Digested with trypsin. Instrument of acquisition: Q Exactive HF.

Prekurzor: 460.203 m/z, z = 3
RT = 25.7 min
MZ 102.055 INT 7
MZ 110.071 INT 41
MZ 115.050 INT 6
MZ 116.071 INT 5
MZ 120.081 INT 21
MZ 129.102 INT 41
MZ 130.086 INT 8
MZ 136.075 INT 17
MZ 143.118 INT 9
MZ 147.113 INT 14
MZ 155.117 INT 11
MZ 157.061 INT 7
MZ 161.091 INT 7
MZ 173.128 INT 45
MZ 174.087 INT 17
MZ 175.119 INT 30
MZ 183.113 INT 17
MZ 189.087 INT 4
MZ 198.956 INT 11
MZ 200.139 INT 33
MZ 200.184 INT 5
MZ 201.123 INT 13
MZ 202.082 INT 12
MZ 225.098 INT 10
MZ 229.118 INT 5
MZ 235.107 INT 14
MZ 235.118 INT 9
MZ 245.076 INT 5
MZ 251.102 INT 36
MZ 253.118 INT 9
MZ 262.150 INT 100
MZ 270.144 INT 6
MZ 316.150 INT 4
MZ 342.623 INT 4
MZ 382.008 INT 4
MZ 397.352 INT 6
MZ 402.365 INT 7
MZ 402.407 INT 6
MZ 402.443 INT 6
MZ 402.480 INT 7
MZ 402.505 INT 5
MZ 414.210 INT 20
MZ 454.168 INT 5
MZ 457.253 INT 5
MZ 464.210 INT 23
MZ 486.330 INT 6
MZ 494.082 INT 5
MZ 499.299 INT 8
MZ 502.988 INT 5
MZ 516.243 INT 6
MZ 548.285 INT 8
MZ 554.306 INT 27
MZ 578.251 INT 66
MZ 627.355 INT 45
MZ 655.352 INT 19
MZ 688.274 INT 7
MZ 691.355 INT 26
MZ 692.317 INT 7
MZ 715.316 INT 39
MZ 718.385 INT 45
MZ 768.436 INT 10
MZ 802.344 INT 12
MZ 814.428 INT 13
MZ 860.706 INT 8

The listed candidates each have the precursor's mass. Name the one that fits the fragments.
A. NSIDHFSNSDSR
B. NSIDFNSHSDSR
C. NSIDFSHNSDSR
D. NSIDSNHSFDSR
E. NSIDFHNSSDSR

The answer is C, NSIDFSHNSDSR.

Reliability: near certain
Ions assigned:
- 110.071: H immonium
- 120.081: F immonium
- 174.087: a2
- 175.119: y1
- 202.082: b2
- 262.150: y2
- 316.150: int SID
- 454.168: int HNSD
- 464.210: y4
- 578.251: y5
- 715.316: y6
- 802.344: y7